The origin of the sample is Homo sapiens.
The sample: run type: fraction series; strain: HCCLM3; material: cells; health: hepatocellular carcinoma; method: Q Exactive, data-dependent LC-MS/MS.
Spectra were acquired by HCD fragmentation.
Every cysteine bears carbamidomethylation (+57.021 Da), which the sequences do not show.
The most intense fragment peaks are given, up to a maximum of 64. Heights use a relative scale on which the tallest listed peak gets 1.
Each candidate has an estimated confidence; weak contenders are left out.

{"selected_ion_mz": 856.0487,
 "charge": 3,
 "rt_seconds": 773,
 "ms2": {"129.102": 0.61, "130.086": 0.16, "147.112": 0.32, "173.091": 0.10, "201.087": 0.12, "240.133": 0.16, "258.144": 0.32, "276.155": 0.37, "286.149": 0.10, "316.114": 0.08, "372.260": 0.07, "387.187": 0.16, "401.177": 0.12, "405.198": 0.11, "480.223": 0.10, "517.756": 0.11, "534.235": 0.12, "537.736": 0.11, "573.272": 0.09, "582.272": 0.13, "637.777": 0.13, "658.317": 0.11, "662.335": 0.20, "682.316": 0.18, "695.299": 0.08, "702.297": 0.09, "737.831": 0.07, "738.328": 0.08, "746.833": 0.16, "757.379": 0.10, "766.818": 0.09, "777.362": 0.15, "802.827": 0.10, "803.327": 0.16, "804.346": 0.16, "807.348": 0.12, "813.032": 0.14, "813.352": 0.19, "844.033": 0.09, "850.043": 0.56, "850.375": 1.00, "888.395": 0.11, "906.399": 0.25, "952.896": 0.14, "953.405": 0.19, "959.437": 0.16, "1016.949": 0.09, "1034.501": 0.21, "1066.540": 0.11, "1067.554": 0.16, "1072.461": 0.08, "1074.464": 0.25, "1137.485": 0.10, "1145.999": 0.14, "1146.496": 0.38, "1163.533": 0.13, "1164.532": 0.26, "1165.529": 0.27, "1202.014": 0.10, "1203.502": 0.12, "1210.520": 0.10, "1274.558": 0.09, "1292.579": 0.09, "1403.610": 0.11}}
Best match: ERDKEVSDDEAEEKEDKEEEK (near certain)
Modifications: none
Formula: C102H164N28O49
Precursor error: +1.6 ppm
Matched intensity: 83%
Bonds covered: 18 of 20
Protein: Heat shock protein HSP 90-alpha (HSP90AA1, P07900)
Species: Homo sapiens
Measured neutral mass: 2565.124 Da
Residues whose order the peaks leave open: K4-E5, S7-D8
Identified fragments:
129.102,y1-H2O
130.086,y1-NH3
147.112,y1
173.091,internal-EA-CO
201.087,internal-EA
258.144,y2-H2O
276.155,y2
286.149,b2
316.114,internal-DEA
387.187,y3-H2O
401.177,b3
405.198,y3
480.223,b8^2
517.756,y8^2
534.235,y4
537.736,b9^2
573.272,y9-H2O^2
582.272,y9^2
637.777,b11^2
658.317,b5
662.335,y5
682.316,y11^2
702.297,b12^2
737.831,y12-H2O^2
738.328,y12-NH3^2
746.833,y12^2
757.379,b6
766.818,b13^2
777.362,y6
804.346,y13^2
813.032,y20^3
850.043,prec-H2O^3
850.375,prec-NH3^3
888.395,y7-H2O
906.399,y7
952.896,b16^2
953.405,b16^2 isotope
959.437,b8
1016.949,b17^2
1034.501,y8
1072.461,b18-H2O^2
1074.464,b9
1137.485,b19-NH3^2
1145.999,b19^2
1146.496,y9-NH3
1163.533,y9
1202.014,b20-NH3^2
1203.502,b10
1210.520,b20^2
1274.558,b11
1292.579,y10